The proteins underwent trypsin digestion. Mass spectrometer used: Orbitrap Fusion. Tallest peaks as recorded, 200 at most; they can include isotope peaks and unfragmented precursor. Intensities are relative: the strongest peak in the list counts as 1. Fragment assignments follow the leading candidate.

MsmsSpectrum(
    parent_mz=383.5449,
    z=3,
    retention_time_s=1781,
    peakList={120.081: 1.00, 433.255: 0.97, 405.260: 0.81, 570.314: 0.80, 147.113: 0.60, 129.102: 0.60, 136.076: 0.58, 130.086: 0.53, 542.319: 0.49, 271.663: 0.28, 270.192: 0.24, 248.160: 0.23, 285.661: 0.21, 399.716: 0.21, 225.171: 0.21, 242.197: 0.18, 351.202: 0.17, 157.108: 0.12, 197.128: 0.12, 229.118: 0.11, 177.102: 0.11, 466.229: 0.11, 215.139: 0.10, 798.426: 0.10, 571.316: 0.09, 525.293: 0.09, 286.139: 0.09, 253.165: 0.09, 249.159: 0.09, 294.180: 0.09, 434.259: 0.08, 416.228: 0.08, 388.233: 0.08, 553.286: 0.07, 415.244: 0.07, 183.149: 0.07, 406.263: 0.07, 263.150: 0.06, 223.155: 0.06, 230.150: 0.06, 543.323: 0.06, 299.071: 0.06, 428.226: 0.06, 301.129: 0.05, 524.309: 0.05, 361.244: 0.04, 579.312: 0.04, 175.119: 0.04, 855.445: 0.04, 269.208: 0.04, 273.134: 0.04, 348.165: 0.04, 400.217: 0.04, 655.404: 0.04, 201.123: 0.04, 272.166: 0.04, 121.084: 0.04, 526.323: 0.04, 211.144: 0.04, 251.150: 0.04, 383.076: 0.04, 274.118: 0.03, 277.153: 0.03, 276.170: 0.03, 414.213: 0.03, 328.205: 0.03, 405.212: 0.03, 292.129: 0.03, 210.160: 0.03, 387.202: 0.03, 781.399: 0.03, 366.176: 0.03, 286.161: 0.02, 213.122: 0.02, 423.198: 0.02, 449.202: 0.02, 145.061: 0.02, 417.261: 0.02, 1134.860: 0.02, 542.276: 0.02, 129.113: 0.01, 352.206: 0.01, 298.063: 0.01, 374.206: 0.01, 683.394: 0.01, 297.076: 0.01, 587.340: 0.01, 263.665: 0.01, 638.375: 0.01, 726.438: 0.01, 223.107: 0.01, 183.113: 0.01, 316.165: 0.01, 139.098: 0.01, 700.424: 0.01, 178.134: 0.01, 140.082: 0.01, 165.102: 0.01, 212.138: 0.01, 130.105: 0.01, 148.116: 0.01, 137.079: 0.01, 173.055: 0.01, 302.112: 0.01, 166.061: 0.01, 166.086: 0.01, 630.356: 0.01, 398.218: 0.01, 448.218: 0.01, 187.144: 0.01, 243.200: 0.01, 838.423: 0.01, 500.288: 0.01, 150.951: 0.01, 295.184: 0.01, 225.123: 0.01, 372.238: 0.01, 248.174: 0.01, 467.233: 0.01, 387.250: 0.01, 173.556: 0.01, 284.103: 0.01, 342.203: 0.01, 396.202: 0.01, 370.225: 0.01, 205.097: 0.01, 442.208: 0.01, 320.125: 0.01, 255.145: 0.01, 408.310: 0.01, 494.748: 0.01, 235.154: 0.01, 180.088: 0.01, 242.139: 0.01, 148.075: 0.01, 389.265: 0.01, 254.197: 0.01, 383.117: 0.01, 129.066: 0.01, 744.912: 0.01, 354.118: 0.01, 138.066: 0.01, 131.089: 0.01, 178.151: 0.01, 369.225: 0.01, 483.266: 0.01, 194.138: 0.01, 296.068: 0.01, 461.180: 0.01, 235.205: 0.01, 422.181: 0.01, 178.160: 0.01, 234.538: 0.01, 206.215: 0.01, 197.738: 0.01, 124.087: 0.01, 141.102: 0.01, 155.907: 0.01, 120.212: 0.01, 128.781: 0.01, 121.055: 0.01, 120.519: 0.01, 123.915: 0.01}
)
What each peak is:
147.113 → y1
294.180 → y2
351.202 → y3
466.229 → y4
579.312 → y5
270.192 → b2
433.255 → b3
570.314 → b4
285.661 → b4++
683.394 → b5
342.203 → b5++
798.426 → b6
399.716 → b6++
855.445 → b7
428.226 → b7++
129.102 → y1-H2O
130.086 → y1-NH3
276.170 → y2-H2O
277.153 → y2-NH3
448.218 → y4-H2O
449.202 → y4-NH3
253.165 → b2-NH3
415.244 → b3-H2O
416.228 → b3-NH3
553.286 → b4-NH3
781.399 → b6-NH3
838.423 → b7-NH3
129.113 → a1
242.197 → a2
405.260 → a3
542.319 → a4
655.404 → a5
145.061 → int DG-CO
173.055 → int DG
177.102 → int GF-CO
201.123 → int LD-CO
205.097 → int GF
223.155 → int HL-CO
229.118 → int LD
251.150 → int HL
273.134 → int YH-CO
286.139 → int LDG
301.129 → int YH
320.125 → int DGF
366.176 → int HLD
414.213 → int LYH
423.198 → int HLDG
120.081 → immonium F
136.076 → immonium Y
130.105 → y1-H2O isotope
131.089 → y1-NH3 isotope
137.079 → immonium Y isotope
148.116 → y1 isotope
243.200 → a2 isotope
286.161 → b4++ isotope
295.184 → y2 isotope
352.206 → y3 isotope
400.217 → b6++ isotope
406.263 → a3 isotope
434.259 → b3 isotope
467.233 → y4 isotope
543.323 → a4 isotope
571.316 → b4 isotope
Leading candidate: RLYHLDGFK
Confidence in the match: confident
Modified residues: none; Formula: C54H81N15O13; Error: -0.8 ppm; Matched intensity: 77%; Bonds covered: 7 of 8; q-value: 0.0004